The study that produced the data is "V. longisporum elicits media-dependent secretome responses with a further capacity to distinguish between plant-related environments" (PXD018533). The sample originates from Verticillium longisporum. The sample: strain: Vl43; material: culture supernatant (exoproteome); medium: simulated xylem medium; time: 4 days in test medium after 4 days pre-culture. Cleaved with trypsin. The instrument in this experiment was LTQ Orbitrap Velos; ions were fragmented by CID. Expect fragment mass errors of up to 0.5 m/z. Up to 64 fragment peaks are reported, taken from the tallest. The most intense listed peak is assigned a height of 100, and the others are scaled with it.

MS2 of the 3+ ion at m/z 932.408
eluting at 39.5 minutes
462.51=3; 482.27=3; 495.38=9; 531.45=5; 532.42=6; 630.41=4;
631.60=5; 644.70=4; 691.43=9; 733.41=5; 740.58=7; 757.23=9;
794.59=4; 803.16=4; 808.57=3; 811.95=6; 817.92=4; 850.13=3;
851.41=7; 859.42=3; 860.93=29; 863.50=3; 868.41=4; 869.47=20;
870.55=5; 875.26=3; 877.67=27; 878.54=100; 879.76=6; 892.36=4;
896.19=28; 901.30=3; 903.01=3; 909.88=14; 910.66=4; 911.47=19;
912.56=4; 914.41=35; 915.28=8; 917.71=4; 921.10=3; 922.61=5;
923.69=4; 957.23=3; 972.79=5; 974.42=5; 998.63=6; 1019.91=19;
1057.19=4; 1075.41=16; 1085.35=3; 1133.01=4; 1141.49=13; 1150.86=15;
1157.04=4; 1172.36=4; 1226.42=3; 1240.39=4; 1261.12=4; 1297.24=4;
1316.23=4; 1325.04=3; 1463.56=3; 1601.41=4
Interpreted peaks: 495.38 is y(4) | 691.43 is y(6) | 757.23 is b(7) | 851.41 is y(7) | 860.93 is y(15)^2 | 911.47 is y(16)^2 | 922.61 is y(8) | 974.42 is b(9) | 1019.91 is y(18)^2 | 1075.41 is b(10) | 1141.49 is y(20)^2 | 1150.86 is b(21)^2 | 1261.12 is b(23)^2 | 1325.04 is b(24)^2 | 1463.56 is b(14)
Call: IETAVNEGC[Carbamidomethyl]TPGSFC[Carbamidomethyl]SYAC[Carbamidomethyl]PVGYQK
Probability: 99%
Mods: carbamidomethylation on C9, carbamidomethylation on C15 and carbamidomethylation on C19
Chemical formula: C119H179N31O41S3
Calculated monoisotopic mass: 2794.2037 Da
Cleavages seen: 11 of 24
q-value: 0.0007
Neutral mass: 2794.202 Da
Termini: one end was not made by the enzyme
Order not fixed by the main ion series: I1-V5, N6-E7, G8-C9, P11-F14, C15-Y17, P20-V21, G22-Y23